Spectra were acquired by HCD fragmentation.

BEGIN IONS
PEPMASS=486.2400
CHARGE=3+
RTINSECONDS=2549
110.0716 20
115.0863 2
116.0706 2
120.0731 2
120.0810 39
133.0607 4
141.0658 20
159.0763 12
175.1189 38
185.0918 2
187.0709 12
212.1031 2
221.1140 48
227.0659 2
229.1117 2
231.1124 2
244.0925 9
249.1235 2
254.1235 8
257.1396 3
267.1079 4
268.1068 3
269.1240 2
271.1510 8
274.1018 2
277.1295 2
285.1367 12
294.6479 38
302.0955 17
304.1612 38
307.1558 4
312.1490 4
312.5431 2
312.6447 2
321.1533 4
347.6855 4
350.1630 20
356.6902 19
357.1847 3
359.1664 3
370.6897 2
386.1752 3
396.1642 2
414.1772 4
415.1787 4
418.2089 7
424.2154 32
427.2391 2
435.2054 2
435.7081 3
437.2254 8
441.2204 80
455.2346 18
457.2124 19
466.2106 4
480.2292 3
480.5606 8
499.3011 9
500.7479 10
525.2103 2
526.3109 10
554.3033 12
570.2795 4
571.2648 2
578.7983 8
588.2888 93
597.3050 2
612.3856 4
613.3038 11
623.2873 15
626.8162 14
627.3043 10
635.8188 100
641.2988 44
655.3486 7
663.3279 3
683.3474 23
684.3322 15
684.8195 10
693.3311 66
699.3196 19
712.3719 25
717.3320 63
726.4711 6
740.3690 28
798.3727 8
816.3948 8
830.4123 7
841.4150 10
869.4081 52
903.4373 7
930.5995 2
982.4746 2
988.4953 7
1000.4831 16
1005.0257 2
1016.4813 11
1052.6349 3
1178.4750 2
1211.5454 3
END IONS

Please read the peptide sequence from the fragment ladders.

Precursor neutral mass is 1455.698 Da (m/z 486.2400, charge state 3+).

From the C-terminus, the y series, with water plus one proton (19.018) as its origin:
y1 175.1189: +156.1011 = R
y2 304.1612: +129.0423 = E
y3 441.2204: +137.0592 = H
y4 588.2888: +147.0684 = F
y5 717.3320: +129.0432 = E
y6 816.3948: +99.0628 = V
y7 903.4373: +87.0425 = S
y8 1000.4831: +97.0458 = P
Beyond the last y ion, up to the whole peptide (MH+): 456.22 = an unresolved gap

b series read N-terminus first; origin at a proton (1.007):
b(n) 187.0709: +186.0636 = possibly W, or A + D, or E + G
b(n) 457.2124: +270.1415 = possibly N + R
b(n) 641.2988: +184.0864 = possibly P + S
b(n) 740.3690: +99.0702 = V
b(n) 869.4081: +129.0391 = E
b(n) 1016.4813: +147.0732 = F
Step from the final b ion to the whole peptide (MH+ - H2O): 422.21 = an unresolved gap

These singly charged ions give only part of the sequence: {186.0636}{270.1415}PSVEFHER.

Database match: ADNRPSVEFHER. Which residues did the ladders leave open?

186.0636: AD, 186.064 by calculation
270.1415: NR, 270.144 by calculation
Its calculated mass is 1455.685 Da, and the precursor gives 1455.698.

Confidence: 0.90
Annotation: y10++ at 635.8188, y4 at 588.2888, y3 at 441.2204, y11++ at 693.3311, y5 at 717.3320, b8 at 869.4081, y3++ at 221.1140, b6 at 641.2988, Imm-F at 120.0810, y4++ at 294.6479, y1 at 175.1189, y2 at 304.1612, y10+++ at 424.2154, b7 at 740.3690, a7 at 712.3719, y5-H2O++ at 350.1630, Imm-H at 110.0716, b4 at 457.2124, y5-H2O at 699.3196, internal NRPS at 455.2346, y8 at 1000.4831, y11-H2O++ at 684.3322, b6-H2O at 623.2873, y10-H2O++ at 626.8162, internal FH at 285.1367, a2 at 159.0763, b2 at 187.0709, b9 at 1016.4813, a6 at 613.3038, y11-NH3++ at 684.8195, y10-NH3++ at 627.3043, a8 at 841.4150, y8++ at 500.7479, y6 at 816.3948, internal NR at 271.1510, p-NH3+++ at 480.5606, y9++ at 578.7983, y7 at 903.4373, b6++ at 321.1533, internal HE at 267.1079, b6-H2O++ at 312.1490, y4-H2O at 570.2795, internal EFH at 414.1772, internal DNR at 386.1752, y5++ at 359.1664, p-H2O+++ at 480.2292, internal FH-CO at 257.1396, b5-NH3++ at 269.1240, y4-NH3 at 571.2648, b7++ at 370.6897, internal EFH-H2O at 396.1642, y8-H2O at 982.4746, b8++ at 435.2054, b4++ at 229.1117, internal PS at 185.0918, b6-NH3++ at 312.6447